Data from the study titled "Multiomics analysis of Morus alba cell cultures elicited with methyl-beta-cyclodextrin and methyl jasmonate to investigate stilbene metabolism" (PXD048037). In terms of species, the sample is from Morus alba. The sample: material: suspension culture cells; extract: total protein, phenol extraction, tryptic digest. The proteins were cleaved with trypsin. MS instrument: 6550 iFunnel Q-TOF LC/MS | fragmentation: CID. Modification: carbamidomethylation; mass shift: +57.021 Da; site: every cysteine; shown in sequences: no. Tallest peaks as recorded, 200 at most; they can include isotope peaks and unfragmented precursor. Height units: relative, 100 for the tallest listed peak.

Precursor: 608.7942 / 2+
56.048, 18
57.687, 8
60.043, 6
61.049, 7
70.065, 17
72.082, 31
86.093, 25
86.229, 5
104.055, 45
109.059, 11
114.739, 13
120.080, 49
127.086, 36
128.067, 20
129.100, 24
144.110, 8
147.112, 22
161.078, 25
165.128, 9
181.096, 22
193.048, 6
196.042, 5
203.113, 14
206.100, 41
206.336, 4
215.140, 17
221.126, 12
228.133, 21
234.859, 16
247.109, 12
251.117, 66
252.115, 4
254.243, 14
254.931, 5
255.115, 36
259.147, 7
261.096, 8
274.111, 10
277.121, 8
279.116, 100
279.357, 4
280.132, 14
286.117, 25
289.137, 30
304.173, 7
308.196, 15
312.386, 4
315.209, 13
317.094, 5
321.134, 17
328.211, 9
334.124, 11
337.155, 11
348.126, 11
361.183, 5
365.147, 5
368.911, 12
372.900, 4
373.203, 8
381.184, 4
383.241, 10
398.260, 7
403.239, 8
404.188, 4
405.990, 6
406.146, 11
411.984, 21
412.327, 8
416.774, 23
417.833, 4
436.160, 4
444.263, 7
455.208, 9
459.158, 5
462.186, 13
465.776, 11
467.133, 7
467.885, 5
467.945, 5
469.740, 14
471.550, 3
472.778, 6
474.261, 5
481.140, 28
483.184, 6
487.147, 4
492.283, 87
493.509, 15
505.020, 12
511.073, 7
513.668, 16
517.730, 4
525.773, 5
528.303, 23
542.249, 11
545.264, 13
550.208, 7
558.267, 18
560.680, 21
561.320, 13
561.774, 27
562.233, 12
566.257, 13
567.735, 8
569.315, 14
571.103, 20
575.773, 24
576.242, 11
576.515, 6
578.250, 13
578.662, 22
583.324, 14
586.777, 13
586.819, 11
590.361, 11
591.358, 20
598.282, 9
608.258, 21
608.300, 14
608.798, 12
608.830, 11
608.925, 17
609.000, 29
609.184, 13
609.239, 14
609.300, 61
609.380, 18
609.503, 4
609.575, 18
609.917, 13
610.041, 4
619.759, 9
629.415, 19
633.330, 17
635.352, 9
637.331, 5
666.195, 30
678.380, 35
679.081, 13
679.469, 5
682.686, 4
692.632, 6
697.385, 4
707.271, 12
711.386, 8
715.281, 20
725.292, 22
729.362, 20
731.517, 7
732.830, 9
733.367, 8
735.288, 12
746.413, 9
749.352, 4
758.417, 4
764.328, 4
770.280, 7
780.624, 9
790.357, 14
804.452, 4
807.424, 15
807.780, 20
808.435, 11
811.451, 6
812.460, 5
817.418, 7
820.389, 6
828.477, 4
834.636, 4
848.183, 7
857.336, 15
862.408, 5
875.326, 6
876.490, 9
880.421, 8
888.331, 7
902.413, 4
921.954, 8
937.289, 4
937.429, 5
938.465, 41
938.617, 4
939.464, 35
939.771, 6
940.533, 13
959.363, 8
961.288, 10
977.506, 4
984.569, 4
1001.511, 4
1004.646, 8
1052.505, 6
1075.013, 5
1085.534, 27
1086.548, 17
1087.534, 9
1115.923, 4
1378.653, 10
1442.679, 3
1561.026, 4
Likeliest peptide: MFMESVPTFK
How sure: 99%
Formula: C56H85N11O15S2; Theoretical neutral mass: 1215.5668 Da; Mass error: +5.8 ppm; Cleavages seen: 7 of 9; Source protein: Ferredoxin--NADP reductase, chloroplastic (L484_026009, W9R7S9); Residues: 264-273
Fragment annotation: b2 = 279.116, y4 = 492.283, a2 = 251.117, immonium F = 120.080, immonium M = 104.055, y8 = 938.465, y8 isotope = 939.464, y6 = 678.380, immonium V = 72.082, y9 = 1085.534, y1 = 147.112, b6 = 725.292, y5 = 591.358, immonium P = 70.065, y7 = 807.424, y8²⁺ = 469.740